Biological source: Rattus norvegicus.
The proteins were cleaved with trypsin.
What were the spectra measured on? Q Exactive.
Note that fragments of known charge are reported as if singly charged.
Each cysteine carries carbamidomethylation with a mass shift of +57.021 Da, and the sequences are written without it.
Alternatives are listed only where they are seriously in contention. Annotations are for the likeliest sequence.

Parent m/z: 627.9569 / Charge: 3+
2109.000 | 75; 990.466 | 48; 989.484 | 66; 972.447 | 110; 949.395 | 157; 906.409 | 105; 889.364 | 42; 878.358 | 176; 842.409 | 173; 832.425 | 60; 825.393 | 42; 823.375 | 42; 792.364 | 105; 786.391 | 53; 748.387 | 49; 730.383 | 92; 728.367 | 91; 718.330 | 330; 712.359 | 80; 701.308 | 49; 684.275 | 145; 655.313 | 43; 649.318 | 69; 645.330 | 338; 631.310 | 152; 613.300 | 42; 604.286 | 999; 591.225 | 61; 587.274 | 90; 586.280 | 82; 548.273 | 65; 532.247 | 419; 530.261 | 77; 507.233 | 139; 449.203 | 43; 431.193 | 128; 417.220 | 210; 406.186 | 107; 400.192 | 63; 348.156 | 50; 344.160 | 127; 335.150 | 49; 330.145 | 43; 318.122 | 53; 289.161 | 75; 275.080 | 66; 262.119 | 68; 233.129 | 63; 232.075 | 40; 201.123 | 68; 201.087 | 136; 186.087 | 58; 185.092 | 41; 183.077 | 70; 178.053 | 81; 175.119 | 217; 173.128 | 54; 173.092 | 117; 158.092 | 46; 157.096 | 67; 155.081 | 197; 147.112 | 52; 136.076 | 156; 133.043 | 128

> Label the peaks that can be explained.
y1 +R	175.119
y2 +C	335.150
y3 +A	406.186
y4 +T	507.233
y5 +P	604.286
y6 +N	718.330
y7 +C	878.358
y8 +A	949.395
b2 +SP	185.092
b3 +Y	348.156
b4 +T	449.203
b5 +V	548.273
b6 +T	649.318
b7 +V	748.387
y1-NH3	158.092
y2-NH3	318.122
y5-H2O	586.280
y6-NH3	701.308
b3-H2O	330.145
b4-H2O	431.193
b5-H2O	530.261
b6-H2O	631.310
b7-H2O	730.383
a2	157.096
internal TA-H2O	155.081
internal TA	173.092
internal TV-CO	173.128
internal GQ	186.087
internal TV	201.123
internal AC	232.075
internal CN	275.080
C(cam) immonium	133.043
Y immonium	136.076

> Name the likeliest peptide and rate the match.
#1 SPYTVTVGQACNPTACR (secure, 99%)

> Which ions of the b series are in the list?
b2, b3, b4, b5, b6 and b7.

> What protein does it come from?
Filamin A (Flna, A0A8I5ZV49), residues 468 to 484.

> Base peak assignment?
What appears at m/z 604.286 is y5, namely the last 5 residues (PTACR), charge 1+.